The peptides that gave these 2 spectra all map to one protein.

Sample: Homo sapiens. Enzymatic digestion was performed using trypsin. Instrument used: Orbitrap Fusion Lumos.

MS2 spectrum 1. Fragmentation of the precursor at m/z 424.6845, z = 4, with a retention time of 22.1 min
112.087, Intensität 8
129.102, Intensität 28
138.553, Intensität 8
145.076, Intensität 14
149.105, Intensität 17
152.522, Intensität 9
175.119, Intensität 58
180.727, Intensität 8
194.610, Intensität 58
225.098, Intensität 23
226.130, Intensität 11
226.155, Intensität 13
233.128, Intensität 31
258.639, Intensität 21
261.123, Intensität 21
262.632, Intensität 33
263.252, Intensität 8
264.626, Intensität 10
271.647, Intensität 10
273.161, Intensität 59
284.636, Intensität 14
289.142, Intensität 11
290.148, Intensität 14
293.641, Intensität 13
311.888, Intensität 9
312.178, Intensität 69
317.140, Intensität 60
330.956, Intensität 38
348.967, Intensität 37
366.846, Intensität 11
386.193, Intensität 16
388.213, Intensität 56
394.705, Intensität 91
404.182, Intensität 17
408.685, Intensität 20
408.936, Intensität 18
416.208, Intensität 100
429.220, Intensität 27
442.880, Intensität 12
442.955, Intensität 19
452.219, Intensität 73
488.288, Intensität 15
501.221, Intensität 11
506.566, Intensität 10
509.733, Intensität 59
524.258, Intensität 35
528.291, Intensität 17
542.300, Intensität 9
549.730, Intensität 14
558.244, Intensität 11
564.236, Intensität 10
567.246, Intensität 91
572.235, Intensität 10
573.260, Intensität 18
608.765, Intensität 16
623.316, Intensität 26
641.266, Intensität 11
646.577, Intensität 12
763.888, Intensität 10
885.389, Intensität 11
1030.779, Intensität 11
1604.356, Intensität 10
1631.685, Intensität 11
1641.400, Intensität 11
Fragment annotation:
112.087	imm. R-17
175.119	y1
273.161	y4(2+)
289.142	a2
290.148	y2
317.140	b2
386.193	y6-17(2+)
388.213	a3
394.705	y6(2+)
408.685	precursor-64(4+)
408.936	precursor-64(4+) iso1
416.208	b3
429.220	y3-17
452.219	y7(2+)
501.221	y8-17(2+)
509.733	y8(2+)
528.291	y4-17
558.244	y9-18(2+)
567.246	y9(2+)
ID: RC(+57.02)VM(+15.99)DDDNEVRDR
Probability correct: 99%
Runners-up: none found

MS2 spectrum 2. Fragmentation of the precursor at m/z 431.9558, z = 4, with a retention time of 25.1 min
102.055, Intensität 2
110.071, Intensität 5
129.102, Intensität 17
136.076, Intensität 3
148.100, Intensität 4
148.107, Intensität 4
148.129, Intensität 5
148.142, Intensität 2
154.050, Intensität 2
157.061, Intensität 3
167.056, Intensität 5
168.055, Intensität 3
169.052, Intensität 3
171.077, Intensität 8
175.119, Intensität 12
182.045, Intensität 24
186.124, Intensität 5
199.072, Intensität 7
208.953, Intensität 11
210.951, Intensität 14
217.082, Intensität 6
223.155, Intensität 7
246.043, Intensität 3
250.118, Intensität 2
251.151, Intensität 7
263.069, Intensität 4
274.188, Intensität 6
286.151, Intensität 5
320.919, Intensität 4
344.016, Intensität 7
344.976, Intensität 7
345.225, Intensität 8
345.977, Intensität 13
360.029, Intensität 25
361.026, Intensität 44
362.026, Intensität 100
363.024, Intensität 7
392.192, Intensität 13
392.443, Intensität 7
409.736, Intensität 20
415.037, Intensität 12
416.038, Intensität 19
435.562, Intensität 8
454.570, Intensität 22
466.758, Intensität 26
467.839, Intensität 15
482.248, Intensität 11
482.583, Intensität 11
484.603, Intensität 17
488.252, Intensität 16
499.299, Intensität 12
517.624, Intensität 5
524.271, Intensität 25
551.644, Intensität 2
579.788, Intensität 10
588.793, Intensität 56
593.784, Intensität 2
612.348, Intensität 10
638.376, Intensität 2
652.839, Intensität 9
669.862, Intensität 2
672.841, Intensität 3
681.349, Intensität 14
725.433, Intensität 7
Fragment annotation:
102.055	imm. E
136.076	imm. Y
175.119	y1
199.072	b2-64
263.069	b2
274.188	y2
345.225	y3
409.736	y7(2+)
435.562	y11(3+)
454.570	y12(3+)
466.758	y8(2+)
488.252	y13(3+)
499.299	y5
524.271	y9(2+)
579.788	y10-18(2+)
588.793	y10(2+)
638.376	y6-17
652.839	y11(2+)
672.841	y12-17(2+)
681.349	y12(2+)
ID: DM(+15.99)TGKEDNYRGPAVR
Probability correct: 99%
Runners-up: none found

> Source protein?
Coatomer subunit gamma-1 (COPG1, Q9Y678).

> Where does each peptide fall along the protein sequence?
DMTGKEDNYRGPAVR (112-126), RCVMDDDNEVRDR (515-527).

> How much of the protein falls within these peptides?
The peptides cover 28 of the 874 residues, i.e. 3%.